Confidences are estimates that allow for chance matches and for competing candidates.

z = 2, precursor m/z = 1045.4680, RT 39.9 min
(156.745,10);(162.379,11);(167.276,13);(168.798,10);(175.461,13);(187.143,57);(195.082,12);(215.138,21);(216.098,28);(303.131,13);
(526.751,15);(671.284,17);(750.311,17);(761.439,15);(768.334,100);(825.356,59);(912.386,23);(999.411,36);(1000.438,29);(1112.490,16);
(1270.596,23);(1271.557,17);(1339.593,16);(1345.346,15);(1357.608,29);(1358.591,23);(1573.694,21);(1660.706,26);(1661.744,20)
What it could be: {"TLSQSSESGTLSSGPPGHTME": 0.99}
Modifications: none
Formula: C84H136N24O36S
Calculated mass: 2088.9270 Da
Precursor error: -2.6 ppm
Share of listed intensity explained: 71%
Bonds covered: 11 of 20
Protein match: Protein NDRG2 (NDRG2, Q9UN36)
Protein positions: 348-368
Precursor neutral mass: 2088.921 Da
Specificity: one end was not made by the enzyme
Order not fixed by the main ion series: T1-L2, S3-Q4, S6-E7, G9-T10, P16-E21
Ions assigned: 671.284 = y(6); 768.334 = y(7); 825.356 = y(8); 912.386 = y(9); 999.411 = y(10); 1112.490 = y(11); 1270.596 = y(13); 1357.608 = y(14); 1573.694 = y(16); 1660.706 = y(17); 215.138 = b(2); 750.311 = y(7)-H2O; 1339.593 = y(14)-H2O; 187.143 = a(2); 216.098 = int SQ; 303.131 = int SQS

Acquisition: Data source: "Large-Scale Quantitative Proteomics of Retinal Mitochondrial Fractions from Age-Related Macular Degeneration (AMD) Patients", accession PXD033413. Sample: Homo sapiens. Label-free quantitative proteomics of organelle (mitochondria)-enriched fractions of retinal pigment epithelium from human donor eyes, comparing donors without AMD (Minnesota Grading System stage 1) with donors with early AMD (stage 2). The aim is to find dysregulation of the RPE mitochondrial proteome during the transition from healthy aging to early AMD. The sample: material: retinal pigment epithelium, organelle-enriched fraction; clinical group: early AMD (Minnesota Grading System stage 2). Protease: trypsin. Tandem mass spectra were obtained on Orbitrap Fusion Lumos.